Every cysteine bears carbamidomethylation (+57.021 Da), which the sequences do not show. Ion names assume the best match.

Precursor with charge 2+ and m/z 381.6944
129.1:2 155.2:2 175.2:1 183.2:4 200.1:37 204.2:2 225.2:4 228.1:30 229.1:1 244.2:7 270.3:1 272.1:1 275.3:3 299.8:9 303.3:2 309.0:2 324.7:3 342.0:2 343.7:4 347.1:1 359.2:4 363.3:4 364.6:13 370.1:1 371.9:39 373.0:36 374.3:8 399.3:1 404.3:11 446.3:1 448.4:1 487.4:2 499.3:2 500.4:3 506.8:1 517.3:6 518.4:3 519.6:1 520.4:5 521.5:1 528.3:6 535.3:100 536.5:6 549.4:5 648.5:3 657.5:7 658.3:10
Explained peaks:
mz,ion
129.1,y1-H2O
200.1,a2
204.2,y2
228.1,b2
275.3,y3
324.7,y6^2
359.2,b3
404.3,y4
517.3,y5-H2O
518.4,y5-H2O M+1
535.3,y5
536.5,y5 M+1
648.5,y6
Rank 1: NLMEAGK
Posterior probability: 98%
Chemical formula: C31H55N9O11S | Mass error: +0.1 ppm | Explained intensity: 52% | Backbone bonds with an ion: 5 of 6 | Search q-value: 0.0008 | Neutral mass: 761.374 Da | Order not shown by the fragments: G6-K7

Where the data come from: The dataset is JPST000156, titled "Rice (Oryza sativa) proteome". The analysed material came from Oryza sativa. Recorded for this sample: material: undifferentiated cultured cells; extract: tryptic digest. The enzyme used for digestion was trypsin. The instrument used was LTQ Orbitrap. Expect fragment mass errors of up to 0.5 m/z.